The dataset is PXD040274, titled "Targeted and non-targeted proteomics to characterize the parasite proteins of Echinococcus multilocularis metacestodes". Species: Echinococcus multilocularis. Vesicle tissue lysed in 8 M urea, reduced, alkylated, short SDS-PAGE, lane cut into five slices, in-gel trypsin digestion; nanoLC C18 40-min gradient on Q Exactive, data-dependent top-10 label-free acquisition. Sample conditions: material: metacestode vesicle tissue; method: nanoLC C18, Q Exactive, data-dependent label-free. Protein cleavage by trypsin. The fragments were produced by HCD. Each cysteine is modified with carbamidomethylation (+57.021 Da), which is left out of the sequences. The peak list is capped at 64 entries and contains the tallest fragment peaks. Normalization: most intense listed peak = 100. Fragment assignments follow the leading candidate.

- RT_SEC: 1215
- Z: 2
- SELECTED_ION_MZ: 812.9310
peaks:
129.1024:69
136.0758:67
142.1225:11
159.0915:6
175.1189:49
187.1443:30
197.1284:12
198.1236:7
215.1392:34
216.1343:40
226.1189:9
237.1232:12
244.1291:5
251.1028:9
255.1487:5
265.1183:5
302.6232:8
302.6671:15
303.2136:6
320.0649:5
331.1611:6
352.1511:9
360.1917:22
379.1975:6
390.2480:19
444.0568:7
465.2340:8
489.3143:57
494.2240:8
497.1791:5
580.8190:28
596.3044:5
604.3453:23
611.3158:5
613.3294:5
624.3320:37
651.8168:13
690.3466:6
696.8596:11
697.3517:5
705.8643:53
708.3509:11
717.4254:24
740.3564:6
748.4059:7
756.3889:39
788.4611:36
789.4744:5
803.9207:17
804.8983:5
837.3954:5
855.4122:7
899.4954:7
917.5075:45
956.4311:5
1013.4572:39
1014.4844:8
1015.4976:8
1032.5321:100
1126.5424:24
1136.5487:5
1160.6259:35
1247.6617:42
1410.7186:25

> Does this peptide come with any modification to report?
No, none.

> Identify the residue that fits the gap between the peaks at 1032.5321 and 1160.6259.
The two peaks differ by 128.0938; this matches lysine (K), residue mass 128.0950.

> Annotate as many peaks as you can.
175.1189	y1
303.2136	y2
390.2480	y3
489.3143	y4
604.3453	y5
717.4254	y6
788.4611	y7
917.5075	y8
1032.5321	y9
1160.6259	y10
580.8190	y10++
1247.6617	y11
624.3320	y11++
1410.7186	y12
705.8643	y12++
756.3889	y13++
215.1392	b2
465.2340	b4
708.3509	b6
837.3954	b7
1136.5487	b10
899.4954	y8-H2O
1015.4976	y9-NH3
696.8596	y12-H2O++
697.3517	y12-NH3++
197.1284	b2-H2O
360.1917	b3-H2O
690.3466	b6-H2O
187.1443	a2
803.9207	p-H2O++
198.1236	int SK-H2O
216.1343	int SK
237.1232	int TY-CO
244.1291	int KD
251.1028	int YS
265.1183	int TY
331.1611	int SKD
352.1511	int TYS
379.1975	int YSK
494.2240	int YSKD
136.0758	imm Y

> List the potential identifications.
ITYSKDEALDVSKR
Confidence: very strong

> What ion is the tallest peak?
The ion y9 gives the peak at m/z 1032.5321; it corresponds to the last 9 residues (DEALDVSKR), charge 1+.

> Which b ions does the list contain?
b2, b4, b6, b7 and b10.